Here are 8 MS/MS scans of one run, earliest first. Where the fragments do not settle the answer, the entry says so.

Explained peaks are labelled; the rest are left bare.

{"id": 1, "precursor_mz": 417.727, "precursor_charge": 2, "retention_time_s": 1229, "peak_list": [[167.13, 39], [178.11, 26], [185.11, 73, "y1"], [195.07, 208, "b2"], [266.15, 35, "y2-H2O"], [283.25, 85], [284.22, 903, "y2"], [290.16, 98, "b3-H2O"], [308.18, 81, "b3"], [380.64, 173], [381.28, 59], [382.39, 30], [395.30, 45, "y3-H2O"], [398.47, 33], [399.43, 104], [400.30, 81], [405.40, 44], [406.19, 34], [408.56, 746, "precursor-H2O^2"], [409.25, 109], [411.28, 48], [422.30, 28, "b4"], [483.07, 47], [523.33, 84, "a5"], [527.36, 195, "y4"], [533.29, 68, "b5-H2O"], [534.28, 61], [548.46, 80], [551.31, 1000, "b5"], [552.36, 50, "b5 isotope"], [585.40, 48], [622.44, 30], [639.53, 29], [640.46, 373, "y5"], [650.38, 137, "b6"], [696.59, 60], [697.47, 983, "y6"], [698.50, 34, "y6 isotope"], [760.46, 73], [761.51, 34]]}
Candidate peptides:
#1 HGLNEVR(+10) (almost certain, 99%)
PTMs: a heavy SILAC label on R7
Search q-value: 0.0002
Taxon: Staphylococcus aureus
Observed mass: 833.439 Da

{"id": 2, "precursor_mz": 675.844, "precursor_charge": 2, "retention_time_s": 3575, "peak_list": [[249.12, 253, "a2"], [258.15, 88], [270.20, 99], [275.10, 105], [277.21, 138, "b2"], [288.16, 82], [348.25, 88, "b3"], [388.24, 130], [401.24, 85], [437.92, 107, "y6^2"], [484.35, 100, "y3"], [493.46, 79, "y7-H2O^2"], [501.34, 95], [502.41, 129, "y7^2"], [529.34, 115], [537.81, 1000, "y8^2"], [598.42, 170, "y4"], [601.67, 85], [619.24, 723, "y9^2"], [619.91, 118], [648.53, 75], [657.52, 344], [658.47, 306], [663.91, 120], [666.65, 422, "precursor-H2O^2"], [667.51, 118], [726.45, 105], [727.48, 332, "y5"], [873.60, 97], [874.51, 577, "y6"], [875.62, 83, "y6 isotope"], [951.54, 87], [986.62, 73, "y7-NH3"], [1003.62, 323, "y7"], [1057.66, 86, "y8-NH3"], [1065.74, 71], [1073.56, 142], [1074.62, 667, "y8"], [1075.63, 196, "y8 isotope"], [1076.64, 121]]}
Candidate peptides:
#1 LYAEFENYK(+8)R(+10) (almost certain, 99%)
PTMs: a heavy SILAC label on K9 and a heavy SILAC label on R10
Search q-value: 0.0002
Taxon: Staphylococcus aureus
Observed mass: 1349.673 Da

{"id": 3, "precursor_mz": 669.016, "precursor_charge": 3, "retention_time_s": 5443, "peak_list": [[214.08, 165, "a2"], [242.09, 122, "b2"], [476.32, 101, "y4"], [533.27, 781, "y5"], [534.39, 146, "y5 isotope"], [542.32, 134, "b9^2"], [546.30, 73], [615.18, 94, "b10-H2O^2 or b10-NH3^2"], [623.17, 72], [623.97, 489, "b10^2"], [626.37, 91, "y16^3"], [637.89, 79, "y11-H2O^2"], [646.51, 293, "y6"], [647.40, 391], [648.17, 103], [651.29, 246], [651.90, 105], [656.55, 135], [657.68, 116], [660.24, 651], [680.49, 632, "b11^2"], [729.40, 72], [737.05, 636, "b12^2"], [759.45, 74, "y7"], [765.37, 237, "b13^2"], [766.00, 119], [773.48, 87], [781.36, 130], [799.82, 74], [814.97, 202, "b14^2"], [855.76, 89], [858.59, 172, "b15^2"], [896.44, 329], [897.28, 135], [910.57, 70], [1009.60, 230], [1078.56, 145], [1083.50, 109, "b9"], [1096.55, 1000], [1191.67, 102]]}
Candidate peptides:
#1 (cam)-ALNQNDKELYILGVSDR (about even, 60%)
#2 ALNQNDK(cam)ELYILGVSDR (less likely, 10%)
Observed mass: 2004.026 Da

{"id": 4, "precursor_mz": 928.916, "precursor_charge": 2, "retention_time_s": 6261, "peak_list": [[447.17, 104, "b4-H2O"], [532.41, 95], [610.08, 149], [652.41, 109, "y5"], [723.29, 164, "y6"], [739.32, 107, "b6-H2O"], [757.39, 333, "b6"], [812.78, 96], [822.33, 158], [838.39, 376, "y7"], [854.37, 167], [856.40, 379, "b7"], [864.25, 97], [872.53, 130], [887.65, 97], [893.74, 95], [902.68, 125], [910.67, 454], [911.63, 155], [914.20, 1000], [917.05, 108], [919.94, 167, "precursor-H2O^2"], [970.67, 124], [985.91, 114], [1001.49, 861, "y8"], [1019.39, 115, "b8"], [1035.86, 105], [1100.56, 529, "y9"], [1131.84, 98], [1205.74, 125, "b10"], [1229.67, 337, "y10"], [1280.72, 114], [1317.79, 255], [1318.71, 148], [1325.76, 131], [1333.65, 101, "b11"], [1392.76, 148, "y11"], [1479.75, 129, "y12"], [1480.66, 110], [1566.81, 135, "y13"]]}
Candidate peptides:
#1 (+26)-TYSSYEVYDAQFTEK (highly likely, 85%)
PTMs: an acetaldehyde adduct on the N-terminus
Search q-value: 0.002
Taxon: Staphylococcus aureus
Observed mass: 1855.817 Da

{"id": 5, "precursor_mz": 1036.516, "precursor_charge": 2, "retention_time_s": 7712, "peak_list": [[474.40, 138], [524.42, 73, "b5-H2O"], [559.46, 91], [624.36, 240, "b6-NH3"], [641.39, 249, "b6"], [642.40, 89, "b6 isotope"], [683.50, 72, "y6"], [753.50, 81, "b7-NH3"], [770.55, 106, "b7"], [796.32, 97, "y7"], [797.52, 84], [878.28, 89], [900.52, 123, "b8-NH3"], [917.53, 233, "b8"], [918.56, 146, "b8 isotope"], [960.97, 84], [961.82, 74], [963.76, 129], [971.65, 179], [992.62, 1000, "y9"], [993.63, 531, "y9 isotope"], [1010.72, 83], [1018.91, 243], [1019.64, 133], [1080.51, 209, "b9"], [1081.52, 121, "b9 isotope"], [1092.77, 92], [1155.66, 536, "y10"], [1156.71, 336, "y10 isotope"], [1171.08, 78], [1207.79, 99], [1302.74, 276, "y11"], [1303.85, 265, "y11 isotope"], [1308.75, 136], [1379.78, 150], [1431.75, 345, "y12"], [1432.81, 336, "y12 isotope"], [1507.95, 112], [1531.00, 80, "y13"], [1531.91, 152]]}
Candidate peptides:
#1 (+26)-QATTNVEFYPVLC(cam)GTAFK (less likely, 35%)
Observed mass: 2071.017 Da

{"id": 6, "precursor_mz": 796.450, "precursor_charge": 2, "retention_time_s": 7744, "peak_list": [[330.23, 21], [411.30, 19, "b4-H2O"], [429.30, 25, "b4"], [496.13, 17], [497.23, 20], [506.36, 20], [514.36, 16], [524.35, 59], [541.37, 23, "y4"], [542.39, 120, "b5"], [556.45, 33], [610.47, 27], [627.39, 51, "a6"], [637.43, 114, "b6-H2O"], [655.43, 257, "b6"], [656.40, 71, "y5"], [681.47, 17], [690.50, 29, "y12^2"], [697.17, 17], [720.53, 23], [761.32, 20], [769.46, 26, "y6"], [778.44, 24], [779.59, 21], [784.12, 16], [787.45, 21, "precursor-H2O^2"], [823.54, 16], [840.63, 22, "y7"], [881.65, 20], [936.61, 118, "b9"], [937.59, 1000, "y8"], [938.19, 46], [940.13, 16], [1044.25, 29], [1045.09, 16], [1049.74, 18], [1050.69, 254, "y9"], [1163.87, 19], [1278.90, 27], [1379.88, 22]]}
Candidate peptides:
#1 VLTDILPAIDNIER(+10) (almost certain, 99%)
PTMs: a heavy SILAC label on R14
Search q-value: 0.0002
Taxon: Staphylococcus aureus
Observed mass: 1590.885 Da

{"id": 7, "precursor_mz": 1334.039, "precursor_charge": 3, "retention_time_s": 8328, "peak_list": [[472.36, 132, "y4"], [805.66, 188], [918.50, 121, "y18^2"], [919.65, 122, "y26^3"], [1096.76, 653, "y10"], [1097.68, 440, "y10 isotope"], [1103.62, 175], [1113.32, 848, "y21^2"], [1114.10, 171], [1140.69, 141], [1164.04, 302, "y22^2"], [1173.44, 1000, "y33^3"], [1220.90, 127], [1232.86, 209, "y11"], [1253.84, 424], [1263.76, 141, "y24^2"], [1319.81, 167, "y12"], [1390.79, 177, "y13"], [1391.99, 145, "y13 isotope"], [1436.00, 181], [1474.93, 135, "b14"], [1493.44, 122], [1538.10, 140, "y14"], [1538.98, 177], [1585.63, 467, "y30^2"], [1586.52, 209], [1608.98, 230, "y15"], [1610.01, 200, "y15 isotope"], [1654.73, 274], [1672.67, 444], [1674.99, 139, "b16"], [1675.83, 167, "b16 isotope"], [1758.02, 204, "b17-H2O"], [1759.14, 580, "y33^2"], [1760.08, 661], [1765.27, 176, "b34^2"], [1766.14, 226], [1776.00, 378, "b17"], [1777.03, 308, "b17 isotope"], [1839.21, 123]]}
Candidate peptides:
#1 LEAGLPLHGQDLTESITPYEGGIAFASK(+8)PLIDADFIGK(+8) (highly likely, 90%)
PTMs: a heavy SILAC label on K28 and a heavy SILAC label on K38
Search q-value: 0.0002
Taxon: Staphylococcus aureus
Observed mass: 3999.095 Da

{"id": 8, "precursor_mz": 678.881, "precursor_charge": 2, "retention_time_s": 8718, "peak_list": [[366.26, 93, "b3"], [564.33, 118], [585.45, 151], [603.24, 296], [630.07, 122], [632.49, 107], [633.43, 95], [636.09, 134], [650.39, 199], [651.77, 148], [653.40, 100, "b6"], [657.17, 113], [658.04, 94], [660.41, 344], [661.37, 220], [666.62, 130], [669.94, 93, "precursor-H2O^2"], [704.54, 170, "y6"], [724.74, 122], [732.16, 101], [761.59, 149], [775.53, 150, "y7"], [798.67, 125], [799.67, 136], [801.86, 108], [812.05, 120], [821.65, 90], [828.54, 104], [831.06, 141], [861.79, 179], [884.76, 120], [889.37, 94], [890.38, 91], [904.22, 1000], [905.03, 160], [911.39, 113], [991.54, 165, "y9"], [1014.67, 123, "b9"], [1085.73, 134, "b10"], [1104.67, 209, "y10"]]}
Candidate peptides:
#1 (+26)-LLLSEAFDVAPR (highly likely, 85%)
PTMs: an acetaldehyde adduct on the N-terminus
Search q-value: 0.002
Taxon: Staphylococcus aureus
Observed mass: 1355.747 Da

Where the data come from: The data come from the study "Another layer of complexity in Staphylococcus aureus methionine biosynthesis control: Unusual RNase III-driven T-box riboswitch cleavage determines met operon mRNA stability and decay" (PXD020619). Source organism: Staphylococcus aureus subsp. aureus str. Newman. The protease used was trypsin. Fragmentation method: CID. Fragment m/z values are accurate only to about 0.5.